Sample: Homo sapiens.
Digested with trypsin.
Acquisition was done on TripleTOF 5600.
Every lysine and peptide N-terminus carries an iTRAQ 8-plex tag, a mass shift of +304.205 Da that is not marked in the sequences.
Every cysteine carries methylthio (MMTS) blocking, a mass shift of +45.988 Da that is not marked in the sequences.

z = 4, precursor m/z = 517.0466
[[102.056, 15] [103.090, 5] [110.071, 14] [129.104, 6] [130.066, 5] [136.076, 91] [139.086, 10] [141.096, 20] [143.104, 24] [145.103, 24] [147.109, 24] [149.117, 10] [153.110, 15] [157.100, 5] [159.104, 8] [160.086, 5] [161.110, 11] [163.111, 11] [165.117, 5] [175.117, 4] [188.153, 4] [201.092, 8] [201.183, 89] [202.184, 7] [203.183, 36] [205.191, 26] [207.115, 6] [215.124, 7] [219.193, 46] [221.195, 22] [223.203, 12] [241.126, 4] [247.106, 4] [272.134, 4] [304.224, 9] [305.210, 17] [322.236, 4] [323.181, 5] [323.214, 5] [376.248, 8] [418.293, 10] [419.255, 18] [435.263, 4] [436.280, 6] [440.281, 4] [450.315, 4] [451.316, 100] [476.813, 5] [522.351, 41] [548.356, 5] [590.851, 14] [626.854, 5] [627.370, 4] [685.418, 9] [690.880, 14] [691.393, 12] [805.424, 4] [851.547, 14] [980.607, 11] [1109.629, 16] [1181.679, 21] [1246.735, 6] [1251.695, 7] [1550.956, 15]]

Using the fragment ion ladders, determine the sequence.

Precursor m/z = 517.0466, charge = 4+, neutral mass = 2064.157 Da.

y series from the C-terminal end, starting value H2O + H+ (19.018):
y1 451.316: +432.298 = K(+304.21)
y2 522.351: +71.035 = A
y3 685.418: +163.067 = Y
End of the y ladder to MH+: 1379.75 = an unread stretch

The b ions, taken from the N-terminus, build up from a proton (1.007):
b1 419.255: +418.248 = N with the terminal +304.21
b2 851.547: +432.292 = K(+304.21)
b3 980.607: +129.060 = E

The complement of y 685.418 lies 400.15 from b 980.607: an unread stretch

Combined: NKE<gap 400.15>YAK. These steps give only the mass of each gap.

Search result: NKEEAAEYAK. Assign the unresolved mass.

Gap 400.15 -> EAAE (400.159)
Total: 2064.162 Da calculated, 2064.157 Da from the precursor.

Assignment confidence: 99%
Annotation: 102.056 (E immonium), 136.076 (Y immonium), 305.210 (cleaved tag), 419.255 (b1), 451.316 (y1), 522.351 (y2), 590.851 (b5^2+), 685.418 (y3), 690.880 (b7^2+), 691.393 (internal KEE), 851.547 (b2), 980.607 (b3), 1109.629 (b4), 1251.695 (b6)